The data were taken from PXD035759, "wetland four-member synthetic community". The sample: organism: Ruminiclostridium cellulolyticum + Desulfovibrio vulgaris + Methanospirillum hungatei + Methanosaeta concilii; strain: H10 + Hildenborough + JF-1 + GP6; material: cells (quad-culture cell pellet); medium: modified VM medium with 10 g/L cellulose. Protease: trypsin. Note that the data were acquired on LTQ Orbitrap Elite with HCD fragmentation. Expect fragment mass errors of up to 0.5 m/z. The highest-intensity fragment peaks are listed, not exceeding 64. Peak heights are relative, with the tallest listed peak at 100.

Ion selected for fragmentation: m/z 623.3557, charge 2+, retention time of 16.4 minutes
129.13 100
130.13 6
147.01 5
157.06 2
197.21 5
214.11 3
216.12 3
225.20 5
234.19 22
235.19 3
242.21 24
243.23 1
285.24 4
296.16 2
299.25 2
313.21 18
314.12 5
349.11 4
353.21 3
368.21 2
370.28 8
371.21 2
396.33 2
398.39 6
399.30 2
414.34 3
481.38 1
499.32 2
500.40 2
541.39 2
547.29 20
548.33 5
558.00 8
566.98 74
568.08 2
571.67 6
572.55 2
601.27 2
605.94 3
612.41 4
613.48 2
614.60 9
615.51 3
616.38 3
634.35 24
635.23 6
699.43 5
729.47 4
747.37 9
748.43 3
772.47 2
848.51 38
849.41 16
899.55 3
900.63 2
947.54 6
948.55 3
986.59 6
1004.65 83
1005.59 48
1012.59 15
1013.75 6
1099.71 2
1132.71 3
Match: IKGVTLSPTDSK - very high, 99%
PTMs: none | Formula: C54H96N14O19 | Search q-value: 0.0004 | Protein match: cellulase (Ccel_0286, B8I593) | Protein positions: 291-302 | Organism: Ruminiclostridium cellulolyticum | Precursor neutral mass: 1244.697 Da | Order not shown by the fragments: P8-T9
Ions assigned: 129.13 -> y1-H2O, 1004.65 -> y10, 566.98 -> y11^2+, 1005.59 -> y10 isotope, 848.51 -> y8, 242.21 -> b2, 634.35 -> y6, 234.19 -> y2, 547.29 -> y5, 849.41 -> y8 isotope, 1012.59 -> b10, 614.60 -> precursor-H2O^2+, 747.37 -> y7, 370.28 -> a4, 398.39 -> b4, 635.23 -> y6 isotope, 1013.75 -> b10 isotope, 947.54 -> y9, 986.59 -> y10-H2O, 548.33 -> y5 isotope, 147.01 -> y1, 699.43 -> b7, 225.20 -> b2-NH3, 349.11 -> y3, 729.47 -> y7-H2O, 612.41 -> b6, 616.38 -> y6-H2O, 948.55 -> y9 isotope, 216.12 -> y2-H2O, 748.43 -> y7 isotope, 1132.71 -> y11, 499.32 -> b5, 299.25 -> b3, 1099.71 -> b11, 399.30 -> b4 isotope, 481.38 -> b5-H2O